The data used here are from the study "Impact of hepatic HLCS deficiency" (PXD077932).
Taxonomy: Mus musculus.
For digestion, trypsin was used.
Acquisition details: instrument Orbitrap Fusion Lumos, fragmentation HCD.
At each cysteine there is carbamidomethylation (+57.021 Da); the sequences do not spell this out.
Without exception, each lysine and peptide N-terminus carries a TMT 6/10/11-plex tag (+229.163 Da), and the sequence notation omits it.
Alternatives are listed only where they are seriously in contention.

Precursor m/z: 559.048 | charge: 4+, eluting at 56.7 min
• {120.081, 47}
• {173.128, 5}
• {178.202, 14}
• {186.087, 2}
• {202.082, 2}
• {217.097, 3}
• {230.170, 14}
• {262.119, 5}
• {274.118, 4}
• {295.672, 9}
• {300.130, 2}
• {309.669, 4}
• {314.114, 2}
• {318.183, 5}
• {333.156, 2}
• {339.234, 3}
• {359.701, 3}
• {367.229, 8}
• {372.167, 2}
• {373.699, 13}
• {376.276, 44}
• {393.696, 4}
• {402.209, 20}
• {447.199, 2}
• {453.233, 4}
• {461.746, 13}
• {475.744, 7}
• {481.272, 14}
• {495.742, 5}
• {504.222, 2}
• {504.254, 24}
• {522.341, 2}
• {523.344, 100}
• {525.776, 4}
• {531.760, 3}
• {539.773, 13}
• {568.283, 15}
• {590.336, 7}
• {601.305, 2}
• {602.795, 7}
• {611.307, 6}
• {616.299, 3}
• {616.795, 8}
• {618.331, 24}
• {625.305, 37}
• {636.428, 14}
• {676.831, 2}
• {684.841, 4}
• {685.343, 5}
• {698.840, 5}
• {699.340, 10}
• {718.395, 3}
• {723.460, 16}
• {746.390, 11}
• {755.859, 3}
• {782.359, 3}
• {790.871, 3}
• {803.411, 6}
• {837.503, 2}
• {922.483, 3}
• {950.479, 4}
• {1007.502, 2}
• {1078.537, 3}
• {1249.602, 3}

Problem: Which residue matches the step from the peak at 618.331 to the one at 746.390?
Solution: The gap equals 128.059 and corresponds to glutamine (Q), which has a residue mass of 128.059.

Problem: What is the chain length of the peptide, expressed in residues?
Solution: 16 residues in total.

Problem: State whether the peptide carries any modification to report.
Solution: None to report.

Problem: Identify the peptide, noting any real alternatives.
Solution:
#1 HNHQGFGAGNFNSLFK: secure

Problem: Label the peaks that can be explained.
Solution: {"120.081": "imm(F)", "186.087": "internal QG", "202.082": "internal NS", "230.170": "whole tag", "262.119": "internal NF", "300.130": "internal GAGN", "309.669": "b3 2+", "333.156": "internal QGF", "339.234": "a1", "367.229": "b1", "373.699": "b4 2+", "376.276": "y1", "393.696": "b5-NH3 2+", "402.209": "b5 2+", "475.744": "b6 2+", "481.272": "b2", "495.742": "b7-NH3 2+", "504.254": "b7 2+", "523.344": "y2", "539.773": "b8 2+", "568.283": "b9 2+", "590.336": "a3", "601.305": "b3-NH3", "616.299": "b10-H2O 2+", "616.795": "b10-NH3 2+", "618.331": "b3", "625.305": "b10 2+", "636.428": "y3", "698.840": "b11 2+", "718.395": "a4", "723.460": "y4", "746.390": "b4", "755.859": "b12 2+", "790.871": "b13-NH3 2+", "803.411": "b5", "837.503": "y5", "922.483": "a6", "950.479": "b6", "1007.502": "b7", "1078.537": "b8", "1249.602": "b10"}

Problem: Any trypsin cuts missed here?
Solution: The peptide contains none.